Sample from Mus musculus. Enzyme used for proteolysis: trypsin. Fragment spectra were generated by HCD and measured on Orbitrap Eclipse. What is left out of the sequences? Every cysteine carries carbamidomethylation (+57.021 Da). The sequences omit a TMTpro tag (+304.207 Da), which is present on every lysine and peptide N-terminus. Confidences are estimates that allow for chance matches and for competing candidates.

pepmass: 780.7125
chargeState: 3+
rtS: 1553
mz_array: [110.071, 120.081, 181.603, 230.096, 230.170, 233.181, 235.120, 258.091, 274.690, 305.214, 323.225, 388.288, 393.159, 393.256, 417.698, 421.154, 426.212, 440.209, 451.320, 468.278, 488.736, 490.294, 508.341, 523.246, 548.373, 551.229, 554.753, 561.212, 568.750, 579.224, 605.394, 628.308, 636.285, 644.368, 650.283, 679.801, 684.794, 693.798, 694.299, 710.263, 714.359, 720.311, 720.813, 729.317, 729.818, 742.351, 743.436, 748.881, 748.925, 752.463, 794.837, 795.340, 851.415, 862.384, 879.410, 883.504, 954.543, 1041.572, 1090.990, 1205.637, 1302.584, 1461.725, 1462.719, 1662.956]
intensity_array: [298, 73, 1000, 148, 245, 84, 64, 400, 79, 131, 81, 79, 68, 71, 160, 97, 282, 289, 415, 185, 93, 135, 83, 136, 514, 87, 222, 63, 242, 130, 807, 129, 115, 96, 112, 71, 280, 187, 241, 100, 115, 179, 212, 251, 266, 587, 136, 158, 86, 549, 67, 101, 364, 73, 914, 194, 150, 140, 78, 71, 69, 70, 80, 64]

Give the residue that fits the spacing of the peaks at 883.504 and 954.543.
Subtraction gives 71.039, which matches the residue mass of alanine (A) (71.037).

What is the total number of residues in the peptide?
It contains 14 residues.

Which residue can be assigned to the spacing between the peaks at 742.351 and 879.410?
Gap of 137.059 observed, consistent with residue mass 137.059 for histidine (H).

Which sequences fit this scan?
YCNHPCYSAMFGPK
Match probability: 99%

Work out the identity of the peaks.
imm H at 110.071 | imm F at 120.081 | int. PC-CO at 230.096 | int. HP at 235.120 | int. PC at 258.091 | y2^2 at 274.690 | tag ion at 305.214 | int. PCY at 421.154 | b4^2 at 440.209 | y1 at 451.320 | b1 at 468.278 | b5^2 at 488.736 | y2 at 548.373 | b6^2 at 568.750 | int. PCYSA at 579.224 | y3 at 605.394 | b2 at 628.308 | b7^2 at 650.283 | b8-H2O^2 at 684.794 | b8^2 at 693.798 | b8^2+i at 694.299 | int. PCYSAM at 710.263 | a3 at 714.359 | b9-H2O^2 at 720.311 | b9-H2O^2+i at 720.813 | b9^2 at 729.317 | b9^2+i at 729.818 | b3 at 742.351 | y4 at 752.463 | b10^2 at 794.837 | b10^2+i at 795.340 | a4 at 851.415 | b4-NH3 at 862.384 | b4 at 879.410 | y5 at 883.504 | y6 at 954.543 | y7 at 1041.572 | y10 at 1461.725 | y10+i at 1462.719

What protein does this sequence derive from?
Cysteine-rich protein 1 (Crip1, P63254), residues 51 to 64.

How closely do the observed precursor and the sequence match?
Expected m/z 780.7122; deviation +0.4 ppm.

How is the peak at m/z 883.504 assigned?
Identity of m/z 883.504: y5 - the last 5 residues (MFGPK), charge 1+.

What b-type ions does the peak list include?
b1, b2, b3, b4, b5, b6, b7, b8, b9 and b10.